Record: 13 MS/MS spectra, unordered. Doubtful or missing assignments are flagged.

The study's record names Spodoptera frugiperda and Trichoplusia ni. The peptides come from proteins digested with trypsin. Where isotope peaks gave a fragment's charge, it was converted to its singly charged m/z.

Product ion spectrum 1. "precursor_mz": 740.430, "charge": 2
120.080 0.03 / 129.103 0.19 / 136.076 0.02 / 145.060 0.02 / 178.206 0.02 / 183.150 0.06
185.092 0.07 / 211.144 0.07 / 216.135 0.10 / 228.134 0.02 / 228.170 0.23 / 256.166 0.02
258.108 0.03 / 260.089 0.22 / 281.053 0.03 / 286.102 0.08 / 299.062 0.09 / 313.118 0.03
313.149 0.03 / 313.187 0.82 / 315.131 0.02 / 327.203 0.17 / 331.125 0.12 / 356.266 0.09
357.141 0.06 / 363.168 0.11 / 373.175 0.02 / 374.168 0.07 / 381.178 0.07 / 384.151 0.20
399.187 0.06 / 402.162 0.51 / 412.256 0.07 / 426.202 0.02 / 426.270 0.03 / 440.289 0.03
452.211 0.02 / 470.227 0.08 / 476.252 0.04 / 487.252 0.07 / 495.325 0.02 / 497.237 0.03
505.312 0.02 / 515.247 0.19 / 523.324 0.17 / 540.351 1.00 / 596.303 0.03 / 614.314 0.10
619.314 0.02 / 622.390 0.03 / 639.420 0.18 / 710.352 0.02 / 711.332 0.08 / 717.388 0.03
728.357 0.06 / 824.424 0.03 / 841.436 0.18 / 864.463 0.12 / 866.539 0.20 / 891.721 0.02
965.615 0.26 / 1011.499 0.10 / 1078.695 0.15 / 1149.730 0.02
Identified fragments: nothing assigned
Ranked matches: no peptide assigned

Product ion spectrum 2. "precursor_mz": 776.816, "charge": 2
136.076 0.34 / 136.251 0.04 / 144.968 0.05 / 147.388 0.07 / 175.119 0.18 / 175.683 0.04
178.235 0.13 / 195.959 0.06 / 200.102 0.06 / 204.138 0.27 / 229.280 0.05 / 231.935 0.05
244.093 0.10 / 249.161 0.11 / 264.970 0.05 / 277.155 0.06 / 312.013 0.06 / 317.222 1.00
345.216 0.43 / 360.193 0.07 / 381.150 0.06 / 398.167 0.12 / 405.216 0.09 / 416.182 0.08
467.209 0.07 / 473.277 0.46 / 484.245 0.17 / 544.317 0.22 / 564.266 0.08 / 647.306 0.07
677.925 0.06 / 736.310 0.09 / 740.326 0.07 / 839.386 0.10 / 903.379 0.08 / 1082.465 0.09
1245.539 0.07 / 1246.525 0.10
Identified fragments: nothing assigned
Ranked matches: unassigned

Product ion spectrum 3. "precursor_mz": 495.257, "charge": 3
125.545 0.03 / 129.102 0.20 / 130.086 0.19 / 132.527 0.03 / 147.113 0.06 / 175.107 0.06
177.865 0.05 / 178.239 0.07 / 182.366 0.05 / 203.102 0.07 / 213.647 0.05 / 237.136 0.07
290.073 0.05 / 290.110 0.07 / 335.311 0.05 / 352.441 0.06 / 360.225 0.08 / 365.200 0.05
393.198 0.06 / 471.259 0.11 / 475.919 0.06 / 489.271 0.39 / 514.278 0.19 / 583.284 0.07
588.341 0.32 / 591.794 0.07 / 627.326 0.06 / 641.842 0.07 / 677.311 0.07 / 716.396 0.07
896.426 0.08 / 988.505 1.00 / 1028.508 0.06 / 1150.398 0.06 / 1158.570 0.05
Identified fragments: y1 +K = 147.113; y3 +NV = 360.225; y4 +E = 489.271; y5 +V = 588.341; y6 +Q = 716.396; y10++ = 591.794; b2 +TT = 203.102; b8 = 896.426; y1-H2O = 129.102; y1-NH3 = 130.086; y4-H2O = 471.259; y9-NH3 = 1028.508; y10-NH3++ = 583.284; a2 = 175.107
Ranked matches:
- TTVHQSNQVENVK (prob. 98%)
Monoisotopic mass: 1482.7427 Da | Share of listed intensity explained: 45% | Protein's organism: Trichoplusia ni | Residues the ladder does not order: H4-N7, N11-V12

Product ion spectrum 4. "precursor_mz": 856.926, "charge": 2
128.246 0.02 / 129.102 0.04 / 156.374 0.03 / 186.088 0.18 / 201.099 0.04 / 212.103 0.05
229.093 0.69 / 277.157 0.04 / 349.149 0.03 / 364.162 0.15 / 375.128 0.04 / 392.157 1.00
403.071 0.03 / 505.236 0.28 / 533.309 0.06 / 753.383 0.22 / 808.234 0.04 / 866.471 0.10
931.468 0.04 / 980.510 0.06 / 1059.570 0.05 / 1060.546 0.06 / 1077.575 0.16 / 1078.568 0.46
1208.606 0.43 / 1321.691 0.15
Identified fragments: nothing assigned
Ranked matches: unassigned

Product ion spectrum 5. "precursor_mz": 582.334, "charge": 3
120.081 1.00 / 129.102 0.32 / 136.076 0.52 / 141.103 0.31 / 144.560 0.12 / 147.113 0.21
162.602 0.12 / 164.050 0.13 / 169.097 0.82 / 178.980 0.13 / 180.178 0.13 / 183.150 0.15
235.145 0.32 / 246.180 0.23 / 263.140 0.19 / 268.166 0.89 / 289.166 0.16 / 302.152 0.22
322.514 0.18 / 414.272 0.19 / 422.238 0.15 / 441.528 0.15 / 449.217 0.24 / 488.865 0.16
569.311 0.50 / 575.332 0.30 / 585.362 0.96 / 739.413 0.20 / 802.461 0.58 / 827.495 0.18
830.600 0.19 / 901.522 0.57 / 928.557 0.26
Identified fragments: nothing assigned
Ranked matches: no confident match

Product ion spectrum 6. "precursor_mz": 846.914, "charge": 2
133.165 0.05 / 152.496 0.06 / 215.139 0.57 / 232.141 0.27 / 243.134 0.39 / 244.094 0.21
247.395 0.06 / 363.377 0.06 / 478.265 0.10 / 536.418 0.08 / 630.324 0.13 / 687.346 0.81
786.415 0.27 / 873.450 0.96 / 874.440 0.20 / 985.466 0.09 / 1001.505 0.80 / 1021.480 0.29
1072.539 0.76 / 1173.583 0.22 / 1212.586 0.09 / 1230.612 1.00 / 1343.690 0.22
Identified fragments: nothing assigned
Ranked matches: no confident match

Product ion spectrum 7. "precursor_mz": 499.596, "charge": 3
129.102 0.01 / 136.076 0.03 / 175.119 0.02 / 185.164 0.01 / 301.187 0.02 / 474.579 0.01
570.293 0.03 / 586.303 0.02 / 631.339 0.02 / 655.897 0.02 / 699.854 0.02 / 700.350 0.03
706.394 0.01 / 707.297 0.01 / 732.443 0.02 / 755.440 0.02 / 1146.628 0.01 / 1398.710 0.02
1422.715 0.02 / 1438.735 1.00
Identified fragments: nothing assigned
Ranked matches: unknown

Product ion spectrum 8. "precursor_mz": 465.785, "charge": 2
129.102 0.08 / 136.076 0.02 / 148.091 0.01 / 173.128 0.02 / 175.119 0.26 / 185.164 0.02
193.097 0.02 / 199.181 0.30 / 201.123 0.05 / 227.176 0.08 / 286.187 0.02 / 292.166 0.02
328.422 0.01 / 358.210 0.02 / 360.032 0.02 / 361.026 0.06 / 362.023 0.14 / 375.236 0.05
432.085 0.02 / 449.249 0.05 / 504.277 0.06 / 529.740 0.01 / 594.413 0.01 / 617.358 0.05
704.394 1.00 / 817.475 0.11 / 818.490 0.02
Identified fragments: y1 +R = 175.119; y3 +SI = 375.236; y4 +E = 504.277; y5 +L = 617.358; y6 +S = 704.394; y7 +I = 817.475; b2 +II = 227.176; y3-NH3 = 358.210; a2 = 199.181; internal IS-CO = 173.128; internal IS = 201.123
Ranked matches:
- IISLESIR (prob. 98%)
Monoisotopic mass: 929.5546 Da | Share of listed intensity explained: 78% | Protein's organism: Trichoplusia ni | Residues the ladder does not order: S6-I7

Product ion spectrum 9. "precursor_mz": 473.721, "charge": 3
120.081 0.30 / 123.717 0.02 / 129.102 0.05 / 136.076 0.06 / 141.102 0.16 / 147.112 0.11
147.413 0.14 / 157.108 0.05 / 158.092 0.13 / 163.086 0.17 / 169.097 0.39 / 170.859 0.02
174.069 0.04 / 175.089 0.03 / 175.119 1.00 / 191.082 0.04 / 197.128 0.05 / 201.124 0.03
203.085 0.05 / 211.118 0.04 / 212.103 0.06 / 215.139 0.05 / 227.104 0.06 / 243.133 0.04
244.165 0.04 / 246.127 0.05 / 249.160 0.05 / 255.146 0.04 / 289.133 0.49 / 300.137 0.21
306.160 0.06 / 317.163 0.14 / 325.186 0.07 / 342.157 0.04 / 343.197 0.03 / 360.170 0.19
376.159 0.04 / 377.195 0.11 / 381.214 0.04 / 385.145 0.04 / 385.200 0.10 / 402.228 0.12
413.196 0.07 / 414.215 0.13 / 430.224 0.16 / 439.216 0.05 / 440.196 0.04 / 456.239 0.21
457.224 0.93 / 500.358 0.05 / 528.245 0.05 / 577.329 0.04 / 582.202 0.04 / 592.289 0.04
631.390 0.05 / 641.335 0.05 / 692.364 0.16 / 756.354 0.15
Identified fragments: nothing assigned
Ranked matches: unidentified

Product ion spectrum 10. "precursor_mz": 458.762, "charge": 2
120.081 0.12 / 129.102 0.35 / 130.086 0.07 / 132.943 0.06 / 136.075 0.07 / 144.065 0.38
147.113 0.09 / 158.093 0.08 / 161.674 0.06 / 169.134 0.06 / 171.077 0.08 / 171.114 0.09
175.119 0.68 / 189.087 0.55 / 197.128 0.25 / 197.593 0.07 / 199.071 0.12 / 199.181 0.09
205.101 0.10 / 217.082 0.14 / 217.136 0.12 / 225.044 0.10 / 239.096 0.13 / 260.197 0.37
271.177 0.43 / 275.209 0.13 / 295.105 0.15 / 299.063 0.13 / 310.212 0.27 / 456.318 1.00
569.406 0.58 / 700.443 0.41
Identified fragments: y1 +K = 147.113; y2 +L = 260.197; y4 +PV = 456.318; y5 +L = 569.406; y6 +M = 700.443; b2 +DT = 217.082; y1-H2O = 129.102; y1-NH3 = 130.086; b2-H2O = 199.071; a2 = 189.087; internal PV-CO = 169.134; internal PV = 197.128; internal LPV = 310.212
Ranked matches:
- DTMLPVLK (prob. 90%)
Monoisotopic mass: 915.5099 Da | Share of listed intensity explained: 58% | Protein's organism: Trichoplusia ni | Residues the ladder does not order: D1-T2, P5-V6

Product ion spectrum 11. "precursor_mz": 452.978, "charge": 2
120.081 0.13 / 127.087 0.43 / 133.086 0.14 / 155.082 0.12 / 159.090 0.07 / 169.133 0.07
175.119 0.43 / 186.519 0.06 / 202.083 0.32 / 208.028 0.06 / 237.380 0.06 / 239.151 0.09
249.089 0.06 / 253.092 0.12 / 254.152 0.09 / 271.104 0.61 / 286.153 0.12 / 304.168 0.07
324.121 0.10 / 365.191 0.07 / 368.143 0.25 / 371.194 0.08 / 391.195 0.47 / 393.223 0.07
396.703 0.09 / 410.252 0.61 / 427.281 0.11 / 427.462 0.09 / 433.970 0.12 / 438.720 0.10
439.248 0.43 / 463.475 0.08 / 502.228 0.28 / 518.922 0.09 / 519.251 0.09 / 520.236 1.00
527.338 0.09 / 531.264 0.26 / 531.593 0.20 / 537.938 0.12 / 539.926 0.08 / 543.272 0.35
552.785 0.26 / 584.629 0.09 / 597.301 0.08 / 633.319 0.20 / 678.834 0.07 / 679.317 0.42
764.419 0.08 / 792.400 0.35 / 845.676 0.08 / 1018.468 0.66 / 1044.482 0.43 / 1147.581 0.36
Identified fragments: nothing assigned
Ranked matches: not identified

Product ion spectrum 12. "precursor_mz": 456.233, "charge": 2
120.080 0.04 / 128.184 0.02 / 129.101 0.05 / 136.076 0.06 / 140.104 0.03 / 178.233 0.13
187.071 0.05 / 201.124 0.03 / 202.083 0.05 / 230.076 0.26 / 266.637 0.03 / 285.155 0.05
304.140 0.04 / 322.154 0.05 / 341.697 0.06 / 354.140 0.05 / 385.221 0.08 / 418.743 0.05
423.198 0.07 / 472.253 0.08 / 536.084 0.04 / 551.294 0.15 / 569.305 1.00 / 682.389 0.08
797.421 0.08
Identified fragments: nothing assigned
Ranked matches: unknown

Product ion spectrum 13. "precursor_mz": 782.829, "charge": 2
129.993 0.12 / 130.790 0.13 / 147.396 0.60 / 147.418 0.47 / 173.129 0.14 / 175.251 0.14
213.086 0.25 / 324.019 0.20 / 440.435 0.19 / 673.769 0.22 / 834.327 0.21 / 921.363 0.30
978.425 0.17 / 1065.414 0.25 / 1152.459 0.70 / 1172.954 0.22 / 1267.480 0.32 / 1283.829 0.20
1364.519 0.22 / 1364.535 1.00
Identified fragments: nothing assigned
Ranked matches: unknown